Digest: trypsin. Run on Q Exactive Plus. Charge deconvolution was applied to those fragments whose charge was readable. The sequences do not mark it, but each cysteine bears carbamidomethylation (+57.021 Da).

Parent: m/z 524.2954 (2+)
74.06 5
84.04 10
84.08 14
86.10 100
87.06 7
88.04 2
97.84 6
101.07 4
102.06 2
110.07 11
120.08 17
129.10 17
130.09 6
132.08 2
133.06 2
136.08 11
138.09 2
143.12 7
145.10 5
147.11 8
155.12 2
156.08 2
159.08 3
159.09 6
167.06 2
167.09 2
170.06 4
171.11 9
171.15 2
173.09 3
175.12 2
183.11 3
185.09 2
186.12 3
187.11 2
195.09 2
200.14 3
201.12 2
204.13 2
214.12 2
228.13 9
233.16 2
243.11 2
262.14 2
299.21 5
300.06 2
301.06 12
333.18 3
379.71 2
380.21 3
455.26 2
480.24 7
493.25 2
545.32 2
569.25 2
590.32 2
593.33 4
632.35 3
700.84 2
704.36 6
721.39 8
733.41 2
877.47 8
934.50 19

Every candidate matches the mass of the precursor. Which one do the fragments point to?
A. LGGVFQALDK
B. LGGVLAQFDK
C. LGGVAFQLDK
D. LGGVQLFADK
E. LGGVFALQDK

Answer: D
A count of matched b and y ions gives 7 for A, 7 for B, 7 for C, 11 for D and 7 for E.

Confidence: firm
Peak labels: Imm-L/I (86.10) | y9 (934.50) | y1-H2O (129.10) | Imm-F (120.08) | Imm-K-NH3 (84.08) | Imm-Q-NH3 (84.04) | b3 (228.13) | b2 (171.11) | y1 (147.11) | y6 (721.39) | y8 (877.47) | y4 (480.24) | a2 (143.12) | y1-NH3 (130.09) | y6-NH3 (704.36) | y5 (593.33) | Imm-Q (101.07) | a3 (200.14) | y3 (333.18) | b5 (455.26) | internal GGV (214.12) | Imm-D (88.04) | y2 (262.14)